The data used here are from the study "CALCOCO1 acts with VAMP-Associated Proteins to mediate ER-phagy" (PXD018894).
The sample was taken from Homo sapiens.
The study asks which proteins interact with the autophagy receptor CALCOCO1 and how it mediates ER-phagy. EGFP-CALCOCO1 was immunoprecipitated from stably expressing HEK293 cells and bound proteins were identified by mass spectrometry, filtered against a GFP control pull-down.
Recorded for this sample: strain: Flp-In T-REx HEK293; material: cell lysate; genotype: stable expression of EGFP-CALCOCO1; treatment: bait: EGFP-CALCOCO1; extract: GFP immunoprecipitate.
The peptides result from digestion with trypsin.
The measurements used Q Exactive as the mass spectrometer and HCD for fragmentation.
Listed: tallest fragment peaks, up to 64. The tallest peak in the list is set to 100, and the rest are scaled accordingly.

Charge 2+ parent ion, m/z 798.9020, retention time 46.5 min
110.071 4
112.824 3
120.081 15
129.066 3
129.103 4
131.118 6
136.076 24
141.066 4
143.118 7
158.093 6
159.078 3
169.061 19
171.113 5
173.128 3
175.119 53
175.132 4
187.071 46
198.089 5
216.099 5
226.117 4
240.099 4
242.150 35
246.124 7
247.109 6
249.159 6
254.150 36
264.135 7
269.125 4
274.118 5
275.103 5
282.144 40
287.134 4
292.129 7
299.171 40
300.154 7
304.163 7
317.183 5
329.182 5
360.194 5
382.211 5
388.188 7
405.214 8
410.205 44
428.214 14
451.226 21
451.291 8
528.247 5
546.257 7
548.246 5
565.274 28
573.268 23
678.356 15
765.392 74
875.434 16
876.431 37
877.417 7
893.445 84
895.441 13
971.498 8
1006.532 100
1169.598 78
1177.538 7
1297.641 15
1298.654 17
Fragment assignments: {"y8": 1006.532, "y7": 893.445, "y9": 1169.598, "y6": 765.392, "y1": 175.119, "b2": 187.071, "b4-H2O": 410.205, "internal GLQ": 299.171, "b3-H2O": 282.144, "y7-NH3": 876.431, "internal LQ": 242.150, "y4": 565.274, "Y immonium": 136.076, "b5-H2O": 573.268, "y3": 451.226, "b2-H2O": 169.061, "y10 iso1": 1298.654, "y7-H2O": 875.434, "y5": 678.356, "F immonium": 120.081, "y10": 1297.641, "b4": 428.214, "internal LQY": 405.214, "internal GL-CO": 143.118, "b3": 300.154, "internal QY-CO": 264.135, "y2": 304.163, "internal QY": 292.129, "y1-NH3": 158.093, "internal GL": 171.113, "y4-NH3": 548.246, "internal LQS": 329.182, "internal QS": 216.099, "internal QS-H2O": 198.089, "y2-NH3": 287.134, "a2": 159.078}
Sequence: EGLQYLQSLNFER, 0.99
Modified residues: none
Chemical formula: C71H109N19O23
Precursor error: -3.1 ppm
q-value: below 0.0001
Protein: RNA polymerase I-specific transcription initiation factor RRN3 (RRN3, Q9NYV6)
Measured neutral mass: 1595.789 Da
Residues the ladder does not order: E1-G2